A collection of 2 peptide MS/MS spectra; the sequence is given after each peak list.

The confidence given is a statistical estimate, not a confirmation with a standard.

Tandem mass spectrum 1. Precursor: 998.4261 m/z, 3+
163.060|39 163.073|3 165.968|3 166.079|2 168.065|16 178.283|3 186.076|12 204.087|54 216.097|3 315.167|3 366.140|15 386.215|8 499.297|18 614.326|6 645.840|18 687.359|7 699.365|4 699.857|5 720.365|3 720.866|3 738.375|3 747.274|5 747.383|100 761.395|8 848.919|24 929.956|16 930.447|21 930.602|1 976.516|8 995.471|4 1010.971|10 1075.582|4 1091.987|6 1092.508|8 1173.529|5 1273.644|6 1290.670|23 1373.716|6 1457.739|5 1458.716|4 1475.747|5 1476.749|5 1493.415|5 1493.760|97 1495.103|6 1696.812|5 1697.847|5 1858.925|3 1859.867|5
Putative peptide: TN(HexNAc2Hex8)VSKFDLPNR
Estimated confidence: 90%
Chemical formula: C120H197N19O68; Calculated mass: 2992.2541 Da; Explained intensity: 73%; Bonds covered: 6 of 10
Fragment assignments: 747.383 is Y1²⁺, 1493.760 is Y1, 204.087 is ox HexNAc, 848.919 is Y2²⁺, 1290.670 is Y0, 645.840 is Y0²⁺, 499.297 is y4, 929.956 is Y3²⁺, 168.065 is ox HexNAc-2H2O, 366.140 is ox HexHexNAc, 186.076 is ox HexNAc-H2O, 1010.971 is Y4²⁺, 386.215 is y3, 761.395 is y6, 976.516 is y8, 1091.987 is Y5²⁺, 614.326 is y5, 1696.812 is Y2, 1075.582 is y9, 315.167 is b3, 216.097 is b2, 1858.925 is Y3

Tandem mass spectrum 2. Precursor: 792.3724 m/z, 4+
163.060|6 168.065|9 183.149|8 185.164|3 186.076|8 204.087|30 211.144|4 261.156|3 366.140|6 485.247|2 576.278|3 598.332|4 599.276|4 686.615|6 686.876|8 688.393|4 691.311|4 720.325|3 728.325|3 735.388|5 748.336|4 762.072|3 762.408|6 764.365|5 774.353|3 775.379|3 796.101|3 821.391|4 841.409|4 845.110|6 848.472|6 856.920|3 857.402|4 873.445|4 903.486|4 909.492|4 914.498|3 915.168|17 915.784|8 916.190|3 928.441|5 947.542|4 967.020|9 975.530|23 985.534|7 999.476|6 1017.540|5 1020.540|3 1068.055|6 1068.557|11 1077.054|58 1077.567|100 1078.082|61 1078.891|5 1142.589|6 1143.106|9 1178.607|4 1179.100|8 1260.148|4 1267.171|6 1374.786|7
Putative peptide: NSFN(HexNAc2Hex5)ISNLLVLHLSHNK
Estimated confidence: 90%
Chemical formula: C133H216N28O60; Calculated mass: 3165.4712 Da; Explained intensity: 21%; Bonds covered: 7 of 16
Fragment assignments: 204.087 is ox HexNAc, 975.530 is Y0²⁺, 168.065 is ox HexNAc-2H2O, 1179.100 is Y2²⁺+i, 186.076 is ox HexNAc-H2O, 1374.786 is y12, 366.140 is ox HexHexNAc, 848.472 is y7, 735.388 is y6, 1178.607 is Y2²⁺, 947.542 is y8, 598.332 is y5, 261.156 is y2, 576.278 is b5, 485.247 is y4

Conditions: The biological source of the sample is Mus musculus. The study asks whether the muscle-specific E3 ubiquitin ligase MuRF1 is required for muscle wasting caused by pancreatic cancer. Wild-type and MuRF1 knockout mice received orthotopic KPC pancreatic tumor cells or saline (sham), and tibialis anterior muscles were collected over tumor progression. This dataset covers the ubiquitinome, measured on pooled muscle samples per group. enzyme=trypsin. Acquired on Orbitrap Fusion Lumos with HCD.